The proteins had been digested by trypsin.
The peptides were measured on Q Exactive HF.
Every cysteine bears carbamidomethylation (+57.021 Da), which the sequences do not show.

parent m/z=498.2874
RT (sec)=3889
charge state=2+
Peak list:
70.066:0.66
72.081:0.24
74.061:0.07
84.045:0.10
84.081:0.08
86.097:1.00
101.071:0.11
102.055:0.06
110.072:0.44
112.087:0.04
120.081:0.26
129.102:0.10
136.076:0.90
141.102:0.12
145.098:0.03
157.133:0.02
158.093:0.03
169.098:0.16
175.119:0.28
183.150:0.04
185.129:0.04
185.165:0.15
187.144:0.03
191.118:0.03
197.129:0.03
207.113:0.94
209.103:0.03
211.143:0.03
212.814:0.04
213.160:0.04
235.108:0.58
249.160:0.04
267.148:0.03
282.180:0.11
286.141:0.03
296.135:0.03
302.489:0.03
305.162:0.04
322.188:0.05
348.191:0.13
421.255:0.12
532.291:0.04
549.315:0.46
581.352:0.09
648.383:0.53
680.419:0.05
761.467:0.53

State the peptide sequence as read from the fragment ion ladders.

Precursor: m/z 498.2874; charge: 2+; neutral mass: 994.560 Da.

y-ion series, C-terminus onward, starting at 19.018 (water plus a proton):
y1 175.119: +156.101 = R
y2 322.188: +147.069 = F
y3 421.255: +99.067 = V
y4 549.315: +128.060 = Q
y5 648.383: +99.068 = V
y6 761.467: +113.084 = L/I
Spacing between the final y ion and MH+: 234.10 = maybe A + Y, or F + S, or H + P; order not shown

Series: b; read from: N-terminus; start: a proton (1.007):
b2 235.108: +234.101 = maybe A + Y, or F + S, or H + P; order not shown
b3 348.191: +113.083 = L/I

These singly charged ions give only part of the sequence: <234.101>LVQVFR. L is written for L/I.

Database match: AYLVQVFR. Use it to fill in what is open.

234.101: AY, 234.100 by calculation
The peptide's calculated mass is 994.560 Da.

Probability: 0.99
Annotation: imm. V at 72.081; imm. Q-NH3 at 84.045; imm. L/I at 86.097; imm. Q at 101.071; imm. R-NH3 at 112.087; imm. F at 120.081; imm. Y at 136.076; y1-NH3+ at 158.093; y1+ at 175.119; int(LV-CO) at 185.165; a2+ at 207.113; int(LV) at 213.160; b2+ at 235.108; y2-NH3+ at 305.162; y2+ at 322.188; b3+ at 348.191; y3+ at 421.255; y4-NH3+ at 532.291; y4+ at 549.315; y5+ at 648.383; y6+ at 761.467